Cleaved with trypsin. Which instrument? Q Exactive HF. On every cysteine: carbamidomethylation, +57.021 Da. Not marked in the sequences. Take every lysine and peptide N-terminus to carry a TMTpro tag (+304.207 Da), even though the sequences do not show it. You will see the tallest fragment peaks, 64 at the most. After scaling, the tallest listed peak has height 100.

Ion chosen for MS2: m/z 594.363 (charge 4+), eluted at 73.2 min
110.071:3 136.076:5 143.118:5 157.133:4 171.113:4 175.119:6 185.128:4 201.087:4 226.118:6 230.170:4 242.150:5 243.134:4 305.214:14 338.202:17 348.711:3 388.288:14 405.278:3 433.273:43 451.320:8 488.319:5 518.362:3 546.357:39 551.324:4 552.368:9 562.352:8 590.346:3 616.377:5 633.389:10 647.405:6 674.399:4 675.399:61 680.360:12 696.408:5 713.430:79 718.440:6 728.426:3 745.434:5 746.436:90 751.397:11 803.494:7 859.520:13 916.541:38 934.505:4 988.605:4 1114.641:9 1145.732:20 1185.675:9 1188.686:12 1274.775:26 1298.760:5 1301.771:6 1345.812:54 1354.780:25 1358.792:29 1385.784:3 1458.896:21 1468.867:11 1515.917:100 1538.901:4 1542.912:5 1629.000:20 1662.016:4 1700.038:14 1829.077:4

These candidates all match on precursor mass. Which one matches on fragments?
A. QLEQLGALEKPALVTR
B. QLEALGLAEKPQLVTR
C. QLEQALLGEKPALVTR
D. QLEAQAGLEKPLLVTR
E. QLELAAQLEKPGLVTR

B, which is QLEALGLAEKPQLVTR. Ion matches (b and y): 9 for A, 19 for B, 8 for C, 9 for D and 9 for E.

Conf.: 99%
Identified fragments:
143.118	internal LG-CO
157.133	internal AL-CO
171.113	internal LG
175.119	y1
185.128	internal AL
201.087	internal EA
226.118	internal PQ
242.150	internal QL
243.134	internal LE
305.214	cleaved tag
405.278	a1
433.273	b1
488.319	y4
518.362	a2
546.357	b2
562.352	internal EK
616.377	y5
633.389	internal AEK
647.405	a3
675.399	b3
696.408	y6-NH3
713.430	y6
718.440	a4
728.426	b4-H2O
746.436	b4
859.520	b5
916.541	b6
1145.732	y7
1274.775	y8
1345.812	y9
1458.896	y10
1515.917	y11
1629.000	y12
1662.016	b10
1700.038	y13
1829.077	y14